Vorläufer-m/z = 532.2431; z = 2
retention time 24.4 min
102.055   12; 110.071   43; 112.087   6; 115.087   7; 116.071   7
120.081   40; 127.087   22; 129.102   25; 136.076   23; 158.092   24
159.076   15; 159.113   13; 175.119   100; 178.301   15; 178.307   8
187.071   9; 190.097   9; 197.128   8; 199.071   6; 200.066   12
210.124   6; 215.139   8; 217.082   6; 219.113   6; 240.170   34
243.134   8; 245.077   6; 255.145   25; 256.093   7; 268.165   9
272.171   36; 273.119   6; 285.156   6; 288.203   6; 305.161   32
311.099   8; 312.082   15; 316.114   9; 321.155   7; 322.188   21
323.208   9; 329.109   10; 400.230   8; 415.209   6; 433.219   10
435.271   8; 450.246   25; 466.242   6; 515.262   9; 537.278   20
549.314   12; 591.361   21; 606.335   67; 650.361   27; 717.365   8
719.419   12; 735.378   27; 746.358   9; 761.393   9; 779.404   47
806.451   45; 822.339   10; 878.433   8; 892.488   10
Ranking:
- [Formyl]-GNEEGVQFR	high, 85%
- something else	very low, 15%
Intensity explained: 41%; Bond coverage: 7 of 8; Precursor neutral mass: 1062.472 Da
What each peak is: 102.055 immonium E | 112.087 immonium R-NH3 | 120.081 immonium F | 158.092 y1-NH3+ | 175.119 y1+ | 200.066 b2+ | 285.156 GVQ internal | 305.161 y2-NH3+ | 311.099 b3-H2O+ | 312.082 b3-NH3+ | 316.114 EEG internal | 322.188 y2+ | 329.109 b3+ | 433.219 y3-NH3+ | 450.246 y3+ | 549.314 y4+ | 606.335 y5+ | 717.365 y6-H2O+ | 735.378 y6+

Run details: The sample was sourced from Scylla paramamosain. Peptides were generated by digestion with trypsin. MS instrument: Orbitrap Fusion Lumos | fragmentation: HCD.